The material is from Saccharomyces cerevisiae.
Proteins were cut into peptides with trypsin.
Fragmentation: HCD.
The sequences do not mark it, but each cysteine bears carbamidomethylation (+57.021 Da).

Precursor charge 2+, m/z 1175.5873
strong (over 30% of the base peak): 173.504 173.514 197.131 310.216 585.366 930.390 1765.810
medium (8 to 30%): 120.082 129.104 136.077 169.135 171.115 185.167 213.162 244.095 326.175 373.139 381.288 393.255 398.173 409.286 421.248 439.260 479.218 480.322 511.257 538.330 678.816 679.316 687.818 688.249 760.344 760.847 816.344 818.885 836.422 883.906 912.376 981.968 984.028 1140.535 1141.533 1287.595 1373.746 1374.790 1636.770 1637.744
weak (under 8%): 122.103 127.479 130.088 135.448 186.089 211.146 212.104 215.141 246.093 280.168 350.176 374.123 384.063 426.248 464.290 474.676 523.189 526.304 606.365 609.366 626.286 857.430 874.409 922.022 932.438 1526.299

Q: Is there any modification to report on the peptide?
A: No, there is none to report.

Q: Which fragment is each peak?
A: 585.366 [y(6)], 244.095 [b(2) +NE], 373.139 [b(3) +E], 688.249 [b(6) +EDA], 816.344 [b(7) +K], 930.390 [b(8) +N], 1140.535 [b(10) +PL], 1287.595 [b(11) +F], 687.818 [b(12)^2 +S], 1636.770 [b(14) +YV], 818.885 [b(14)^2], 1765.810 [b(15) +E], 912.376 [b(8)-H2O], 678.816 [b(12)-H2O^2], 760.344 [b(13)-H2O^2], 874.409 [b(15)-H2O^2], 310.216 [internal-PVL], 326.175 [internal-VEP], 350.176 [internal-SYV], 374.123 [internal-EED], 398.173 [internal-FSY], 409.286 [internal-PVLV], 439.260 [internal-EPVL], 479.218 [internal-SYVE], 480.322 [internal-PVLVA], 511.257 [internal-LFSY], 120.082 [immonium F], 136.077 [immonium Y], 679.316 [b(12)-H2O^2 13C], 760.847 [b(13)-H2O^2 13C], 1141.533 [b(10) 13C]

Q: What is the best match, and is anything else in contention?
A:
#1 NEEEDAKNPLFSYVEPVLVAS (99%)

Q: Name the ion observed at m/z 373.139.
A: The peak at m/z 373.139 is b(3): the first 3 residues (NEE), charge 1+.